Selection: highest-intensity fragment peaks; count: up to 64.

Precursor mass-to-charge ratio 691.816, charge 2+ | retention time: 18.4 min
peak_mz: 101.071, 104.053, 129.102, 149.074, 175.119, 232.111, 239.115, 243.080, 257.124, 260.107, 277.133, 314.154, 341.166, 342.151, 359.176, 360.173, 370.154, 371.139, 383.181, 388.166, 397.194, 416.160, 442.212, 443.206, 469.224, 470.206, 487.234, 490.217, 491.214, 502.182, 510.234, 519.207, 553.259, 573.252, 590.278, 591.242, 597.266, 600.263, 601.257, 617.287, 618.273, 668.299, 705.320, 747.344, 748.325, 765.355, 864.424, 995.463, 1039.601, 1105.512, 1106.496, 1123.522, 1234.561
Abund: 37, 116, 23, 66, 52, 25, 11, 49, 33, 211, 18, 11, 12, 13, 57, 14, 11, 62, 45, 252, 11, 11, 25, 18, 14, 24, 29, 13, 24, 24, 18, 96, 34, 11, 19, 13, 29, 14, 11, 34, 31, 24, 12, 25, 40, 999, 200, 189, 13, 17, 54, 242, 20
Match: MQQMVPASGYDR (99%)
Monoisotopic mass: 1381.6119 Da
Protein's organism: Methanococcus maripaludis
Observed mass: 1381.617 Da
Residues whose order the peaks leave open: M1-Q2, G9-D11
Matched peaks:
y1 +R	175.119
y4 +GYD	510.234
y5 +S	597.266
y6 +A	668.299
y7 +P	765.355
y7++	383.181
y8 +V	864.424
y9 +M	995.463
y10 +Q	1123.522
b2 +MQ	260.107
b3 +Q	388.166
b4 +M	519.207
b5 +V	618.273
y7-H2O	747.344
y7-NH3	748.325
y10-H2O	1105.512
y10-NH3	1106.496
y10-H2O++	553.259
y11-NH3	1234.561
y11-H2O++	617.287
b2-NH3	243.080
b3-H2O	370.154
b3-NH3	371.139
b4-NH3	502.182
b5-H2O	600.263
a2	232.111
a3	360.173
a4	491.214
a5	590.278
internal QQ	257.124
internal QMV	359.176
internal QQMV	487.234
internal PASGYD	591.242
immonium Q	101.071
immonium M	104.053

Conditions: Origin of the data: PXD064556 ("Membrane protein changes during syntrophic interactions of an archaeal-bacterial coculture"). Species listed for the study: Nitratidesulfovibrio vulgaris str. Hildenborough and Methanococcus maripaludis S2. Sample details: treatment: monoculture; material: whole cells; medium: CCMA medium, anaerobic, 37 °C; time: stationary phase. Proteins were proteolysed with trypsin. Data were collected with HCD fragmentation on Orbitrap Exploris 480.